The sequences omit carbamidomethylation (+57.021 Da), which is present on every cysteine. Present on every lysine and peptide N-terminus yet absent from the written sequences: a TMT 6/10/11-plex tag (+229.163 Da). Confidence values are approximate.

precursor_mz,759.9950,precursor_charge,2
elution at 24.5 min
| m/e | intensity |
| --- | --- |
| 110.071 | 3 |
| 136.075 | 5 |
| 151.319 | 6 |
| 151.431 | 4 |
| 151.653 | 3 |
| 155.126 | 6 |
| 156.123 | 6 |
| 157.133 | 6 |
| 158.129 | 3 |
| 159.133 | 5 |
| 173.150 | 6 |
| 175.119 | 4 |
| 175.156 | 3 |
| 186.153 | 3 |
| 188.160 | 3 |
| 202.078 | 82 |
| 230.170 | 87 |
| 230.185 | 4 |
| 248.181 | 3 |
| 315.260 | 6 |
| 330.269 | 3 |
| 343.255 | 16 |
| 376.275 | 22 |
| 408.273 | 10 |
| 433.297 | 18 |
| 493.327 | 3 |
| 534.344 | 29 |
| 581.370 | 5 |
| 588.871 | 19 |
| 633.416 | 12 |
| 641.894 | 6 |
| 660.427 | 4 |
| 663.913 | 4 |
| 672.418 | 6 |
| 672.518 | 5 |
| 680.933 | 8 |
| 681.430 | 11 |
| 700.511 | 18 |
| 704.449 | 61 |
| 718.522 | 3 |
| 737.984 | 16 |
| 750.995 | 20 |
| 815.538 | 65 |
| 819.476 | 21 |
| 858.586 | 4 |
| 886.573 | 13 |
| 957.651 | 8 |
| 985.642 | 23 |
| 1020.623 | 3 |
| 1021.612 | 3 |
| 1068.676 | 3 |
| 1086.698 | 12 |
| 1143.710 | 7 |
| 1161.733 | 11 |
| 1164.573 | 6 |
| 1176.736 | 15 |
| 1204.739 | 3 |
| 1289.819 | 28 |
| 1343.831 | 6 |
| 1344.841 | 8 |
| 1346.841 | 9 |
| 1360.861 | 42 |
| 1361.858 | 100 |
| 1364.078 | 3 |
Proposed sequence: LKDAVTGK (very strong)
Cleavages seen: 7 of 7 | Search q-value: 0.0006 | Source protein: histidine kinase (EU348_07435, A0A411DKY7) | Position in protein: 185-192 | Order taken from the database: none
Fragment matches: [(376.275, "y1"), (433.297, "y2"), (534.344, "y3"), (633.416, "y4"), (704.449, "y5"), (819.476, "y6"), (1176.736, "y7"), (588.871, "y7^2"), (343.255, "b1"), (700.511, "b2"), (815.538, "b3"), (886.573, "b4"), (985.642, "b5"), (493.327, "b5^2"), (1086.698, "b6"), (1143.710, "b7"), (1068.676, "b6-H2O"), (315.260, "a1"), (672.518, "a2"), (858.586, "a4"), (957.651, "a5"), (750.995, "precursor-H2O^2"), (230.170, "whole tag")]

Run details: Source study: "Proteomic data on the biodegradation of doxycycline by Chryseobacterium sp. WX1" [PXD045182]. The specimen is from Chryseobacterium sp. P567. Sample conditions: strain: WX1; material: cells; time: 24 h; medium: doxycycline degradation medium. Proteolytic enzyme: trypsin. Precursors were fragmented using HCD; instrument: Orbitrap Exploris 480.